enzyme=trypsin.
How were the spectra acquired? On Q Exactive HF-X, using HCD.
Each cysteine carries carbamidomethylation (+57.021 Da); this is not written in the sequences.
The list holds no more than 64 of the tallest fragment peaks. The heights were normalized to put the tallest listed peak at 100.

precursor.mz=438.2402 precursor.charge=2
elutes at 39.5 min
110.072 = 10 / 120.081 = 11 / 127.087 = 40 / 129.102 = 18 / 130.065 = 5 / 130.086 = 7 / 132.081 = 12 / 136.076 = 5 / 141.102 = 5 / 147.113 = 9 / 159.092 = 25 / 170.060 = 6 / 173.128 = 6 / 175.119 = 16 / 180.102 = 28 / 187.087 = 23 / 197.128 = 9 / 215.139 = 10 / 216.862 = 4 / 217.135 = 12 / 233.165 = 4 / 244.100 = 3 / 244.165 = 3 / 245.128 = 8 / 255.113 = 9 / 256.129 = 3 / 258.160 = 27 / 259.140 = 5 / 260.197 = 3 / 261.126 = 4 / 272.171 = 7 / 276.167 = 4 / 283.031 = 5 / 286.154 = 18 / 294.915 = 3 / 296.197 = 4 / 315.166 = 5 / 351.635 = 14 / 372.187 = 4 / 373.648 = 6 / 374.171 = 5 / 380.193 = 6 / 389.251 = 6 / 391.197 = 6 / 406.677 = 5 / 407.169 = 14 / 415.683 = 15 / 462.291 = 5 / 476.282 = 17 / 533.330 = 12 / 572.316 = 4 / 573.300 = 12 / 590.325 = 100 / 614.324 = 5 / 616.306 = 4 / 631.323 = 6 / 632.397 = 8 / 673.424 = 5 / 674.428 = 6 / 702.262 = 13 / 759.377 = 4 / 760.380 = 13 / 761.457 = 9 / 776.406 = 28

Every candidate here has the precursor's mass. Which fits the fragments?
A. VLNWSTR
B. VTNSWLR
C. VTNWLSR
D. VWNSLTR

D. Count the b and y ions that match: 3 for A, 3 for B, 4 for C and 7 for D.

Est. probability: 0.99
Explained peaks:
imm W	159.092
y(1)	175.119
a(2)	258.160
y(2)-NH3	259.140
y(2)	276.167
b(2)	286.154
int(NSL)	315.166
y(6)-NH3^2	380.193
y(3)	389.251
y(4)	476.282
y(5)-H2O	572.316
y(5)-NH3	573.300
y(5)	590.325
y(6)-NH3	759.377
y(6)	776.406